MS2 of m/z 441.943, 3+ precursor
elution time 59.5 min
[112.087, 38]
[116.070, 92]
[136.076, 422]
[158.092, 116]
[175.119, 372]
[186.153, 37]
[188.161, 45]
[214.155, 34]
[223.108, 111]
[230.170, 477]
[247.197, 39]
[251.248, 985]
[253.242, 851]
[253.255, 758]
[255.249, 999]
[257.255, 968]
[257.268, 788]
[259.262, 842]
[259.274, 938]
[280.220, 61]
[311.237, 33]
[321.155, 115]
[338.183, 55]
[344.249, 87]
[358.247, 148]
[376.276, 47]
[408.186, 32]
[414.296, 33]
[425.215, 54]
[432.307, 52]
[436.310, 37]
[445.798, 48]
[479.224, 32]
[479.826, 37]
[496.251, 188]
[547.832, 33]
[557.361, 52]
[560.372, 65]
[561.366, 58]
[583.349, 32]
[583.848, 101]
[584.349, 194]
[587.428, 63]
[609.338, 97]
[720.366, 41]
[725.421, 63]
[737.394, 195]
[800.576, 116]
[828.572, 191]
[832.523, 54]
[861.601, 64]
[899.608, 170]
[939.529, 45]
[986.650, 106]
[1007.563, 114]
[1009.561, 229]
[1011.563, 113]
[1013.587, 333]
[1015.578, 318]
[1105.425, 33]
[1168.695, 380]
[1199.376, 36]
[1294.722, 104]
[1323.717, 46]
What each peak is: 112.09 (imm. R-17); 136.08 (imm. Y); 158.09 (y1-17); 175.12 (y1); 230.17 (whole tag); 321.16 (y2-17); 338.18 (y2); 358.25 (b2^2+); 408.19 (y3-17); 425.22 (y3); 479.22 (y4-17); 496.25 (y4); 587.43 (b1); 609.34 (y5); 720.37 (y6-17); 737.39 (y6); 800.58 (a3); 828.57 (b3); 899.61 (b4)
Proposed sequence: (+229.16)-K(+229.16)QIASYR [0.99]
Matched intensity: 22%
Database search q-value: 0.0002
Precursor neutral mass: 1322.807 Da

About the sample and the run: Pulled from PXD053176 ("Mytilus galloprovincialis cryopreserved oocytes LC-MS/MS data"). Sample from Mytilus galloprovincialis. Recorded for this sample: material: oocytes; multiplexed conditions: seawater control, DMSO 1.5 M, ethylene glycol 1.5 M, each cryoprotectant with flash freezing or monitored slow freezing; fraction: 6. Peptides were generated by digestion with trypsin. Source instrument: LTQ Orbitrap Elite.